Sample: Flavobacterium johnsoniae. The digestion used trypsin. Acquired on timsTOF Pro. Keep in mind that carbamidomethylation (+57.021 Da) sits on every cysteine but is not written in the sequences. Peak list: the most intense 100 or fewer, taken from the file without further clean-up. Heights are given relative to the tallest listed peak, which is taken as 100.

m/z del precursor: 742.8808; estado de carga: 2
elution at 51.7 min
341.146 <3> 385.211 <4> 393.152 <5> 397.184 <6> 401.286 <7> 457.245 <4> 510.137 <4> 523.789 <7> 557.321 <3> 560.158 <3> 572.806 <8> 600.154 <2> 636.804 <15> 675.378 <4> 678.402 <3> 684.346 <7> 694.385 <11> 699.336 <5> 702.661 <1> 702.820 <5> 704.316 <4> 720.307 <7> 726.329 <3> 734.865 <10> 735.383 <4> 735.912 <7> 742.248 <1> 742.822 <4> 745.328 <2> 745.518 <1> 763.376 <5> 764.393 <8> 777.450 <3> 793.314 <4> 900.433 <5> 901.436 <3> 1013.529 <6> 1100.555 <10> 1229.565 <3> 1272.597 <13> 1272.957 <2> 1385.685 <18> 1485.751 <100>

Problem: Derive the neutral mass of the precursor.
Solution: The expression (m/z − 1.00728) × 2 evaluates to 1483.747 Da.

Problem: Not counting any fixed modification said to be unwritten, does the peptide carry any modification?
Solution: No, none.

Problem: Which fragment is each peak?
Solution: 401.286 y3, 763.376 y6, 900.433 y7, 1013.529 y8, 1100.555 y9, 1272.597 y11, 636.804 y11 2+, 1385.685 y12, 385.211 b4, 684.346 y12-H2O 2+, 901.436 y7 iso1

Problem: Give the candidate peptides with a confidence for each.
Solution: VIGDSLHSCDLLR (near certain, 99%)

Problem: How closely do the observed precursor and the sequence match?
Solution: Calc. m/z 742.8799, error +1.2 ppm.

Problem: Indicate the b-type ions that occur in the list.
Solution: b4.